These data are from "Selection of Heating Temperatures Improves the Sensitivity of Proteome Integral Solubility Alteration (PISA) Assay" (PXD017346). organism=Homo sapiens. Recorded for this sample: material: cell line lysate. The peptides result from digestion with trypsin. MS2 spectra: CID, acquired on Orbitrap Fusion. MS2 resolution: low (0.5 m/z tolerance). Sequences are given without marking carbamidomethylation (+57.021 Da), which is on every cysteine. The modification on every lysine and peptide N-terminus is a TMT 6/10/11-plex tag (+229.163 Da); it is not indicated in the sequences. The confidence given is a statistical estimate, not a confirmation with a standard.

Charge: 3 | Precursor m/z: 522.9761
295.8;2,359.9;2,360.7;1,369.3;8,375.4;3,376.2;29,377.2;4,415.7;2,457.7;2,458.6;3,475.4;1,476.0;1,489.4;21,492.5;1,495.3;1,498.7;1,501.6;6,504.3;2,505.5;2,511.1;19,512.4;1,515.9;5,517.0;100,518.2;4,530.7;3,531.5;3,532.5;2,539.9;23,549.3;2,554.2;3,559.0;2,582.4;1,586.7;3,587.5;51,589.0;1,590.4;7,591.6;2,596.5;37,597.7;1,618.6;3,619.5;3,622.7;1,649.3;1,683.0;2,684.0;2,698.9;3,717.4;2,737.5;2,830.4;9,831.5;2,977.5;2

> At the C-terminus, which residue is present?
Lysine, symbol K.

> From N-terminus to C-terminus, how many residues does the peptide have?
10 amino acid residues.

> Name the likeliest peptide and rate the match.
VEDSGIFTIK, probability 99%

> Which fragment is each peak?
376.2 = y1, 590.4 = y3, 295.8 = y3++, 737.5 = y4, 369.3 = y4++, 830.4 = b6, 415.7 = b6++, 977.5 = b7, 539.9 = b8++, 596.5 = b9++, 530.7 = b8-H2O++, 587.5 = b9-H2O++, 489.4 = y2 or b7++, 517.0 = precursor-H2O+++, 377.2 = y1 isotope, 831.5 = b6 isotope

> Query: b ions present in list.
b6, b7, b8 and b9.